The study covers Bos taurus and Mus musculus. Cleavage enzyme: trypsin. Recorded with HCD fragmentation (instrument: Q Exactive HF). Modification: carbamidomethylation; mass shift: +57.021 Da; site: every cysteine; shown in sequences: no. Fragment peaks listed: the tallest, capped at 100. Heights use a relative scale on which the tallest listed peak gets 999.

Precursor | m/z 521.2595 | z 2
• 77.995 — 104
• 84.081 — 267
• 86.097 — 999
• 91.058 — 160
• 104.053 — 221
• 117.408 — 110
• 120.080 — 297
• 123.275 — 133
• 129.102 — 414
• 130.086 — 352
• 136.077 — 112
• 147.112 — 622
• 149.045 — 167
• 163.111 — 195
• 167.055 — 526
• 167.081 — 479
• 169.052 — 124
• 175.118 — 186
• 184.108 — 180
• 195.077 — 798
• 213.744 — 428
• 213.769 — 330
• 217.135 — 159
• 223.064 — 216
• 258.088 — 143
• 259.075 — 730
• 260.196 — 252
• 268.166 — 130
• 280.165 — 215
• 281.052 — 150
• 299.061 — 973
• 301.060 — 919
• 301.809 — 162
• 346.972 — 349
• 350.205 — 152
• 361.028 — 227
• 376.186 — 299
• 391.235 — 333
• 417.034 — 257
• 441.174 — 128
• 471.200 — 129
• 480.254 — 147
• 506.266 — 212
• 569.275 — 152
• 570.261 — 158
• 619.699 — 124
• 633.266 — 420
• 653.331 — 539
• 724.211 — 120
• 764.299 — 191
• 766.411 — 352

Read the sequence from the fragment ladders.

For the precursor at m/z 521.2595 in charge state 2+, the neutral mass is 1040.504 Da.

From the C-terminus, the y series, with water plus one proton (19.018) as its origin:
y1 147.112: +128.094 = K
y2 260.196: +113.084 = L/I
y3 391.235: +131.039 = M
y4 506.266: +115.031 = D
y5 653.331: +147.065 = F
y6 766.411: +113.080 = L/I
From the last y ion up to MH+: 275.10 = possibly M(+15.99) + Q

So far the sequence reads [gap 275.10]LFDMLK, with masses in place of the unread parts. Each L may be isoleucine.

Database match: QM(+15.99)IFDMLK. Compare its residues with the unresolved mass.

The gap of 275.10 is QM(+15.99), calculated 275.094.
The whole peptide comes to 1040.503 Da, against 1040.504 measured.

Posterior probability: 99%
Peaks accounted for: immonium K-NH3 84.08, immonium L/I 86.10, immonium M 104.05, immonium F 120.08, y(1)-H2O 129.10, y(1)-NH3 130.09, y(1) 147.11, b(2)-H2O 258.09, b(2)-NH3 259.08, y(2) 260.20, internal IFD 376.19, y(3) 391.24, y(4) 506.27, b(5)-H2O 633.27, y(5) 653.33, y(6) 766.41